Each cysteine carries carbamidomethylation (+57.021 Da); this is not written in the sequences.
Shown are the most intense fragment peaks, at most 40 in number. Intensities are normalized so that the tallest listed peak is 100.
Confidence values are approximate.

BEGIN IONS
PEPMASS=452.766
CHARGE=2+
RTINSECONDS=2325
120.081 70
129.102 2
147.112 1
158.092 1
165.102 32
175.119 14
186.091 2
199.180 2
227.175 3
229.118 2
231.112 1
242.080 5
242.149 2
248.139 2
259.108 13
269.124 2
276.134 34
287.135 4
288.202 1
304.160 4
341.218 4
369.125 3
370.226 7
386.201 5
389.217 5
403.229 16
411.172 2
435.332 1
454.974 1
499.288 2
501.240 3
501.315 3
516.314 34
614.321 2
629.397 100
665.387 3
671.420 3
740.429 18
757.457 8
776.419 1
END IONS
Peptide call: FQLIVER
Est. probability: 0.99
Modifications: none
Calculated monoisotopic mass: 903.5178 Da
Explained intensity: 83%
Bonds covered: 6 of 6
Taxon: Homo sapiens
Neutral mass: 903.517 Da
Stretches of unproven order: none
What each peak is:
* 120.081 = imm. F
* 158.092 = y1-NH3
* 175.119 = y1
* 199.180 = internal LI-CO
* 227.175 = internal LI
* 229.118 = internal VE
* 242.149 = internal QL
* 248.139 = a2
* 259.108 = b2-NH3
* 276.134 = b2
* 287.135 = y2-NH3
* 304.160 = y2
* 370.226 = y6-H2O++
* 386.201 = y3-NH3
* 389.217 = b3
* 403.229 = y3
* 499.288 = y4-NH3
* 516.314 = y4
* 629.397 = y5
* 740.429 = y6-NH3
* 757.457 = y6

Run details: Species of origin: Homo sapiens. Digest: trypsin. Fragmentation = HCD.